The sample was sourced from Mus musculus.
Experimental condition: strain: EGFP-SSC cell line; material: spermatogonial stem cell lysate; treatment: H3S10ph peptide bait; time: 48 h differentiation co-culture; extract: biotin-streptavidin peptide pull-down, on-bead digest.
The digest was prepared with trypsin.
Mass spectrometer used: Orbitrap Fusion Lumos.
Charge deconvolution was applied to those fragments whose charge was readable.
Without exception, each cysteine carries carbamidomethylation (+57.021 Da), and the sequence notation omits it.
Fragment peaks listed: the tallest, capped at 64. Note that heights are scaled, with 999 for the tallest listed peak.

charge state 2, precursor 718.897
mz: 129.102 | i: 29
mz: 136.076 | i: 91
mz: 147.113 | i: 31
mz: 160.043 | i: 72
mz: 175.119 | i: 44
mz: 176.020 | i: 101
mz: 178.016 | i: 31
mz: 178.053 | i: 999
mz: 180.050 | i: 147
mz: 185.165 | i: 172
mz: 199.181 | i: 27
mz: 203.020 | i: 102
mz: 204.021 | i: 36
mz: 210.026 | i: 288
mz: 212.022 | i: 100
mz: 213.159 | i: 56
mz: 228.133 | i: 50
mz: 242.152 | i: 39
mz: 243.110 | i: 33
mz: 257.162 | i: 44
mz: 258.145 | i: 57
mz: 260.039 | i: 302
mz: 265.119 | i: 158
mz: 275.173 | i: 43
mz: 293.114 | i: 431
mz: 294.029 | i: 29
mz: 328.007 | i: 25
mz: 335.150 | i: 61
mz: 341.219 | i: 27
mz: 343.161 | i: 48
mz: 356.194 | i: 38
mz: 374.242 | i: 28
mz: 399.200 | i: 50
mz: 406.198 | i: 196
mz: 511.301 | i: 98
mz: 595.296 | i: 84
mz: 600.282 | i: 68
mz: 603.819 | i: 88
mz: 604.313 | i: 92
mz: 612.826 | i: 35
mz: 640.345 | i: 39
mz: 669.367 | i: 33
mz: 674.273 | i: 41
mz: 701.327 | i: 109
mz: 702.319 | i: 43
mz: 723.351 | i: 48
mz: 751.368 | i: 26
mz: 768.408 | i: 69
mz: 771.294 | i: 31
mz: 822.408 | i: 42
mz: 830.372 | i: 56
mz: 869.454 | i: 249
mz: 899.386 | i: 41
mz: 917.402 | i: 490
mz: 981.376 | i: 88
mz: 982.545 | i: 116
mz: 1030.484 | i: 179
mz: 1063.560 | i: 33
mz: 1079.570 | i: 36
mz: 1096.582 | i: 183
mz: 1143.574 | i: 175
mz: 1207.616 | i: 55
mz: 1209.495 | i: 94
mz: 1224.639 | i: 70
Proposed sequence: VLQNLTQEHVQK, 99%
PTMs: none
Calculated monoisotopic mass: 1435.7783 Da
Intensity explained: 25%
Cleavages seen: 11 of 11
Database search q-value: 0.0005
Residues the ladder does not order: none
What each peak is: {"y1+": 147.11, "y2+": 275.17, "y3+": 374.24, "y4+": 511.30, "y5+": 640.35, "y6+": 768.41, "y7+": 869.45, "y8+": 982.55, "y9+": 1096.58, "y10+": 1224.64, "y10++": 612.83, "y11++": 669.37, "b2+": 213.16, "b3+": 341.22, "b9+": 1063.56, "y1-H2O+": 129.10, "y2-H2O+": 257.16, "y2-NH3+": 258.15, "y10-NH3+": 1207.62, "y10-H2O++": 603.82, "y10-NH3++": 604.31, "a2+": 185.17, "int(LQN)": 356.19}